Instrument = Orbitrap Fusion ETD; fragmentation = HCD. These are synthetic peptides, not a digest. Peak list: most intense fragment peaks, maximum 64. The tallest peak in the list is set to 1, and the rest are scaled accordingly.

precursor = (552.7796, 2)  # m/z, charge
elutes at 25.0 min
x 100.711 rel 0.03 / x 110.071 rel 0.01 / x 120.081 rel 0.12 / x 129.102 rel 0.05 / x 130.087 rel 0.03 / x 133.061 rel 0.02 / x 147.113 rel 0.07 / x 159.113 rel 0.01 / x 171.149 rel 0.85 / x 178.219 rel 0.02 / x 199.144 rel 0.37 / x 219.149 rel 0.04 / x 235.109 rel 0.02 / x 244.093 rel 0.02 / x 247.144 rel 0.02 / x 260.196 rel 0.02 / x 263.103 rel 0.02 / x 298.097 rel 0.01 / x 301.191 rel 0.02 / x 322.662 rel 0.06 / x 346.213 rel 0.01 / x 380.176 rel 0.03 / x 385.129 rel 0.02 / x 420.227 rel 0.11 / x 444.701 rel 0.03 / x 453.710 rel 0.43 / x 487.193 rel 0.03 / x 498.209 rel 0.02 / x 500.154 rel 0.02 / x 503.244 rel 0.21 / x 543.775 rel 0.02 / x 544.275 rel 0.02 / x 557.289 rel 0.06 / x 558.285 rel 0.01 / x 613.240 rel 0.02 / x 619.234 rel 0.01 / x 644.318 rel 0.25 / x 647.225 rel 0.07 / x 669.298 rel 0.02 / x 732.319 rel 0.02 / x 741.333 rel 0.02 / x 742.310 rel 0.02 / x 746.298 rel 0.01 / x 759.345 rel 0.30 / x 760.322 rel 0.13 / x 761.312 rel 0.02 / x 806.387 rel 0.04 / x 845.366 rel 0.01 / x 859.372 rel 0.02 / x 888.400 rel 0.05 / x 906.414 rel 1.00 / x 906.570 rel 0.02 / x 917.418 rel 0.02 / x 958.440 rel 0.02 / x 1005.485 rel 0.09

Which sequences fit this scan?
VVFDSHC[+57.0215]LK (firm)

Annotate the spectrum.
147.113 is y1 | 260.196 is y2 | 420.227 is y3 | 557.289 is y4 | 644.318 is y5 | 322.662 is y5^2 | 759.345 is y6 | 380.176 is y6^2 | 906.414 is y7 | 453.710 is y7^2 | 1005.485 is y8 | 503.244 is y8^2 | 199.144 is b2 | 346.213 is b3 | 845.366 is b7 | 958.440 is b8 | 129.102 is y1-H2O | 130.087 is y1-NH3 | 741.333 is y6-H2O | 888.400 is y7-H2O | 444.701 is y7-H2O^2 | 171.149 is a2 | 543.775 is precursor-H2O^2 | 219.149 is int. VF-CO | 235.109 is int. FD-CO | 247.144 is int. VF | 263.103 is int. FD | 298.097 is int. HC[+57.0215] | 385.129 is int. SHC[+57.0215] | 487.193 is int. FDSH | 498.209 is int. SHC[+57.0215]L | 500.154 is int. DSHC[+57.0215] | 110.071 is imm(H) | 120.081 is imm(F) | 544.275 is precursor-H2O^2 M+1 | 558.285 is y4 M+1

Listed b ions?
b2, b3, b7 and b8.

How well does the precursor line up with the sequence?
m/z calculated: 552.7790. Resulting error: +1.2 ppm.

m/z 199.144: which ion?
For m/z 199.144, the assignment is b2: the first 2 residues (VV), charge 1+.